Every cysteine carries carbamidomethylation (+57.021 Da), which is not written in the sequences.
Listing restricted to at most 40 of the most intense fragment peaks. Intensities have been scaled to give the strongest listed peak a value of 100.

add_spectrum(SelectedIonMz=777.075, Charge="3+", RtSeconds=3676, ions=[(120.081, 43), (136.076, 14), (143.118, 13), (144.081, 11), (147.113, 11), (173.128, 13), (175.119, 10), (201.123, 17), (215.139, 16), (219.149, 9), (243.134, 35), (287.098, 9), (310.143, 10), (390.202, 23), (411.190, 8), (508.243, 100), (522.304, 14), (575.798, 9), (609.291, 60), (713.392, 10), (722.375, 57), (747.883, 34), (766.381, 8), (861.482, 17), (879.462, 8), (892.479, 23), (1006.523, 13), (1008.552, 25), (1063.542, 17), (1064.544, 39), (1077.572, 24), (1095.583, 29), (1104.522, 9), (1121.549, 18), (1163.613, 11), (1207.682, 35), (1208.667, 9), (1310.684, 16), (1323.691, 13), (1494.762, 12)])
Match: GITLHPELFSIDNGLLTPTM[Dioxidation]K
Est. probability: 0.90
Mods: dioxidation on M20
Chemical formula: C104H169N25O33S
Calculated mass: 2328.2035 Da
Protein match: Long-chain-fatty-acid--CoA ligase 1 (ACSL1, P33121)
Residues: 655-675
Organism: Homo sapiens
Peak labels:
147.11	y1
310.14	y2
411.19	y3
508.24	y4
609.29	y5
722.38	y6
892.48	y8
1006.52	y9
1121.55	y10
522.30	b5
861.48	b8
1008.55	b9
1095.58	b10
1208.67	b11
1323.69	b12
1494.76	b14
747.88	b14^2+
1104.52	y10-17
1077.57	b10-18
143.12	a2
173.13	SI-28 internal
201.12	SI internal
215.14	IT internal
243.13	EL internal
287.10	DNG internal
390.20	ELF internal
120.08	F immonium

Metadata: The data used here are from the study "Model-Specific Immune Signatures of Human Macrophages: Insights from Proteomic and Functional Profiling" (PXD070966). The sample derives from Homo sapiens. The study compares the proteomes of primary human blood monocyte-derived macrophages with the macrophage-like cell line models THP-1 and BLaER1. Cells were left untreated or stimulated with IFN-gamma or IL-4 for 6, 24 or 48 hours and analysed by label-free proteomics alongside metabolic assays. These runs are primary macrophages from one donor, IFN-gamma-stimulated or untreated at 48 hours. Sample details: material: PBMC-derived macrophages; treatment: IFN-gamma; dose: 10 ng/mL; time: 48 h; medium: RPMI-1640 with 5% human serum and M-CSF. The proteins had been digested by trypsin. The peptide ions were fragmented by HCD; the mass spectrometer was Orbitrap Exploris 480.